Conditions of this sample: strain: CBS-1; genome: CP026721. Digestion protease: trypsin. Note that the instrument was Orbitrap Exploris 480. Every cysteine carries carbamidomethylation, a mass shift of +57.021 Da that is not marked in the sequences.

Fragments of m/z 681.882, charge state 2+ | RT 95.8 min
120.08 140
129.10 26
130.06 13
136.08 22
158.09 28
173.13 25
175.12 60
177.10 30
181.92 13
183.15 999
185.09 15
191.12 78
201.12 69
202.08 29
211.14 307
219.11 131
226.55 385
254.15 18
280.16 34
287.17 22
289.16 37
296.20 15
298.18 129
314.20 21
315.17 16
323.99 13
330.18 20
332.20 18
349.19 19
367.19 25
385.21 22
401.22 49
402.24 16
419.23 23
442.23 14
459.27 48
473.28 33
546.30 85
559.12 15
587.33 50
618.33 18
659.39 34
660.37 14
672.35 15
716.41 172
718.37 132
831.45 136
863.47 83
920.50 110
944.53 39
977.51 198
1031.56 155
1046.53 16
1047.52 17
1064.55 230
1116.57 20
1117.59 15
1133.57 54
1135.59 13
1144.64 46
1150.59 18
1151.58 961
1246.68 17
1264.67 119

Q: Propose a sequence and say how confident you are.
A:
1. AFISLIMNGLQR [0.99]

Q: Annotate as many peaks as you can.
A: y1 = 175.12; y4 = 473.28; y5 = 587.33; y6 = 718.37; y7 = 831.45; y8 = 944.53; y9 = 1031.56; y10 = 1144.64; b2 = 219.11; b3 = 332.20; b4 = 419.23; y1-17 = 158.09; b4-18 = 401.22; a2 = 191.12; imm(F) = 120.08

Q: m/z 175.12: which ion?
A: m/z 175.12 is assigned as y1, that is, the last residue (R), charge 1+.

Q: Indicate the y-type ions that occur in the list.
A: y1, y4, y5, y6, y7, y8, y9 and y10.

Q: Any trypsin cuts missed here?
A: None.

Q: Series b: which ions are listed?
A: b2, b3 and b4.